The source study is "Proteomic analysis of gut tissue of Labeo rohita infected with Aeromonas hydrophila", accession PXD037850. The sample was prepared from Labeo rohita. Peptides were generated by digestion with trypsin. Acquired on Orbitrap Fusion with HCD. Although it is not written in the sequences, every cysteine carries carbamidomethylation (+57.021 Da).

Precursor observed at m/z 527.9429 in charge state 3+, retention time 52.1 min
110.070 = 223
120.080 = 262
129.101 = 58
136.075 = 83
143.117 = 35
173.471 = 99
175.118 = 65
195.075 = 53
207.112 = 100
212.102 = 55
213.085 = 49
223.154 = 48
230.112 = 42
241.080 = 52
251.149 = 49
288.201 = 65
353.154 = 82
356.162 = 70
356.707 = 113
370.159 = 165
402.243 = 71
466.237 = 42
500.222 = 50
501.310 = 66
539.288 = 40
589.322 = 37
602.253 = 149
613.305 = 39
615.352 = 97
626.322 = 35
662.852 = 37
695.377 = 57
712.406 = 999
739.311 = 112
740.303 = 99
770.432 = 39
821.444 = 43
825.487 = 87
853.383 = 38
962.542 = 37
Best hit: QEFSQHIPNVNLR
Conf.: almost certain
Monoisotopic mass: 1580.8059 Da
Mass error: +0.6 ppm
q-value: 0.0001
Neutral mass: 1580.807 Da
Stretches of unproven order: Q1-E2, S4-Q5
Matched peaks:
y6+: 712.406
Imm-F: 120.080
Imm-H: 110.070
b6-H2O++: 370.159
b5-H2O+: 602.253
y6++: 356.707
b6-H2O+: 739.311
y5+: 615.352
y7+: 825.487
int(SQH): 353.154
y3+: 402.243
y4+: 501.310
y1+: 175.118
y2+: 288.201
y6-NH3+: 695.377
int(PN): 212.102
b2-NH3+: 241.080
int(FSQH): 500.222
int(HI): 251.149
int(HI-CO): 223.154
a2+: 230.112
int(SQHI): 466.237
b7-NH3+: 853.383
y11++: 662.852
y10++: 589.322
y8+: 962.542